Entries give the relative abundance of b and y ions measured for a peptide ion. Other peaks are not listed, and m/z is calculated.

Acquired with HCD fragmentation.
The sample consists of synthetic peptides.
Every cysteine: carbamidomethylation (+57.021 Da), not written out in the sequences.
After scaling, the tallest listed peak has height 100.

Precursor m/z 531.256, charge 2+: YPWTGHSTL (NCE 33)
{132.102, 13} "y1"
{233.150, 16} "y2"
{261.123, 23} "b2"
{320.182, 2} "y3"
{371.669, 13} "b6++"
{401.198, 5} "y7++"
{415.185, 9} "b7++"
{447.203, 5} "b3"
{449.725, 100} "y8++"
{457.241, 13} "y4"
{465.709, 4} "b8++"
{514.262, 17} "y5"
{548.250, 2} "b4"
{605.272, 3} "b5"
{615.310, 42} "y6"
{742.331, 9} "b6"
{801.389, 55} "y7"
{829.363, 3} "b7"
{898.442, 27} "y8"

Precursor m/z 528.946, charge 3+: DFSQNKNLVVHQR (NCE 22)
{270.156, 20} "y4++"
{440.236, 40} "y3"
{474.233, 40} "b8++"
{539.305, 100} "y4"
{638.373, 40} "y5"
{661.868, 80} "y11++"
{834.374, 20} "b7"
{947.458, 40} "b8"

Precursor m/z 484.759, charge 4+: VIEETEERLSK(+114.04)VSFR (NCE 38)
{175.119, 36} "y1"
{213.160, 25} "b2"
{322.187, 16} "y2"
{342.202, 3} "b3"
{375.716, 2} "y5++"
{409.219, 100} "y3"
{419.233, 1} "y6++"
{471.245, 1} "b4"
{508.288, 70} "y4"
{553.825, 25} "y8++"
{618.346, 70} "y9++"
{682.868, 48} "y10++"
{733.392, 96} "y11++"
{750.426, 11} "y5"
{797.913, 47} "y12++"
{837.458, 15} "y6"
{862.434, 39} "y13++"
{950.542, 10} "y7"

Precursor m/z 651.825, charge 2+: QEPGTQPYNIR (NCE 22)
{175.119, 1} "y1"
{258.108, 19} "b2"
{513.230, 1} "b5"
{523.275, 100} "y9++"
{587.796, 1} "y10++"
{641.289, 3} "b6"
{662.362, 25} "y5"
{790.421, 5} "y6"
{891.468, 1} "y7"
{948.490, 1} "y8"
{1045.542, 31} "y9"

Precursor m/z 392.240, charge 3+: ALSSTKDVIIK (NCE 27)
{147.113, 32} "y1"
{185.128, 20} "b2"
{260.197, 19} "y2"
{272.160, 1} "b3"
{358.239, 2} "y6++"
{373.281, 5} "y3"
{408.763, 15} "y7++"
{452.279, 21} "y8++"
{472.349, 7} "y4"
{495.795, 100} "y9++"
{552.337, 21} "y10++"
{587.376, 13} "y5"
{715.471, 9} "y6"
{802.430, 1} "b8"
{816.519, 11} "y7"
{903.551, 4} "y8"
{990.583, 2} "y9"

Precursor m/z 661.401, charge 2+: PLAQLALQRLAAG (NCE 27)
{147.076, 5} "y2"
{211.144, 62} "b2"
{218.114, 4} "y3"
{282.181, 45} "b3"
{331.198, 3} "y4"
{410.240, 50} "b4"
{487.299, 21} "y5"
{496.306, 42} "b9++"
{520.814, 2} "y10++"
{523.324, 35} "b5"
{552.848, 56} "b10++"
{556.333, 2} "y11++"
{588.367, 100} "b11++"
{594.361, 23} "b6"
{615.357, 30} "y6"
{623.885, 51} "b12++"
{707.445, 8} "b7"
{728.441, 35} "y7"
{799.478, 64} "y8"
{835.504, 4} "b8"
{912.562, 34} "y9"
{991.605, 4} "b9"
{1040.621, 22} "y10"
{1104.689, 3} "b10"
{1111.658, 46} "y11"
{1175.726, 2} "b11"
{1224.742, 8} "y12"

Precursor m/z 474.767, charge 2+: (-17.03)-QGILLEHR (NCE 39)
{169.061, 5} "b2"
{175.119, 56} "y1"
{277.656, 9} "y4++"
{282.145, 8} "b3"
{312.178, 100} "y2"
{334.198, 7} "y5++"
{395.229, 10} "b4"
{441.220, 75} "y3"
{554.305, 89} "y4"
{667.389, 33} "y5"

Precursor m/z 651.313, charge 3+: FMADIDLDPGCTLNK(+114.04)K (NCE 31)
{147.113, 8} "y1"
{279.116, 30} "b2"
{350.153, 6} "b3"
{359.216, 1} "y5++"
{389.251, 9} "y2"
{439.232, 5} "y6++"
{465.180, 18} "b4"
{467.742, 1} "y7++"
{503.294, 19} "y3"
{516.269, 100} "y8++"
{573.782, 8} "y9++"
{578.264, 7} "b5"
{616.378, 15} "y4"
{630.324, 2} "y10++"
{687.838, 5} "y11++"
{693.291, 15} "b6"
{717.425, 23} "y5"
{744.380, 5} "y12++"
{801.893, 2} "y13++"
{806.375, 2} "b7"
{837.412, 9} "y14++"
{877.456, 13} "y6"
{902.932, 2} "y15++"
{903.413, 4} "b15++"
{921.402, 8} "b8"
{934.477, 19} "y7"
{1031.530, 81} "y8"
{1146.557, 17} "y9"
{1259.641, 3} "y10"
{1374.668, 3} "y11"

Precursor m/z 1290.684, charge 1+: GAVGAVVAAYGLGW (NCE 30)
{205.097, 8} "y1"
{228.134, 28} "b3"
{262.119, 19} "y2"
{285.156, 12} "b4"
{356.193, 74} "b5"
{432.224, 6} "y4"
{455.261, 100} "b6"
{554.330, 36} "b7"
{595.287, 20} "y5"
{625.367, 57} "b8"
{696.404, 42} "b9"
{859.467, 17} "b10"
{916.489, 20} "b11"

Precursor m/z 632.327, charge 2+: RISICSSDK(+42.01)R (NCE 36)
{175.119, 31} "y1"
{345.224, 100} "y2"
{460.251, 3} "y3"
{470.309, 3} "b4"
{547.283, 3} "y4"
{630.339, 8} "b5"
{634.315, 8} "y5"
{717.371, 3} "b6"
{794.346, 12} "y6"
{804.403, 4} "b7"
{907.430, 8} "y7"
{919.430, 99} "b8"
{994.462, 26} "y8"
{1089.536, 12} "b9"
{1107.546, 25} "y9"

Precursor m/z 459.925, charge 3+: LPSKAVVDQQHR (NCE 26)
{175.119, 10} "y1"
{211.144, 4} "b2"
{284.651, 9} "y4++"
{312.178, 4} "y2"
{342.165, 3} "y5++"
{440.236, 11} "y3"
{476.752, 3} "y8++"
{540.799, 10} "y9++"
{568.295, 16} "y4"
{584.315, 44} "y10++"
{632.841, 100} "y11++"
{683.322, 19} "y5"
{782.390, 14} "y6"
{881.459, 10} "y7"
{952.496, 9} "y8"

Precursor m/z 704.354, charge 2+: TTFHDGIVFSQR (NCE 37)
{175.119, 20} "y1"
{203.103, 11} "b2"
{303.178, 4} "y2"
{390.210, 12} "y3"
{487.230, 3} "b4"
{529.773, 34} "y9++"
{537.278, 22} "y4"
{602.257, 7} "b5"
{636.346, 29} "y5"
{749.430, 8} "y6"
{772.362, 7} "b7"
{806.452, 100} "y7"
{871.431, 3} "b8"
{921.479, 94} "y8"
{1058.538, 25} "y9"
{1205.606, 9} "y10"

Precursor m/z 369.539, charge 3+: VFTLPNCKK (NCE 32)
{147.113, 8} "y1"
{247.144, 6} "b2"
{275.208, 7} "y2"
{323.671, 41} "y5++"
{348.192, 2} "b3"
{380.213, 5} "y6++"
{435.238, 23} "y3"
{549.281, 20} "y4"
{646.334, 100} "y5"
{759.418, 11} "y6"
{860.466, 4} "y7"

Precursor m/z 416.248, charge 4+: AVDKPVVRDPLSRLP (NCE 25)
{116.071, 2} "y1"
{171.113, 7} "b2"
{327.522, 6} "b9+++"
{385.256, 1} "y3"
{416.919, 9} "y11+++"
{459.617, 10} "y12+++"
{472.288, 31} "y4"
{477.280, 2} "y8++"
{478.612, 2} "b13+++"
{490.780, 14} "b9++"
{497.960, 34} "y13+++"
{526.814, 9} "y9++"
{530.982, 37} "y14+++"
{539.306, 13} "b10++"
{576.348, 6} "y10++"
{624.875, 100} "y11++"
{682.425, 6} "y6"
{688.922, 3} "y12++"
{746.436, 2} "y13++"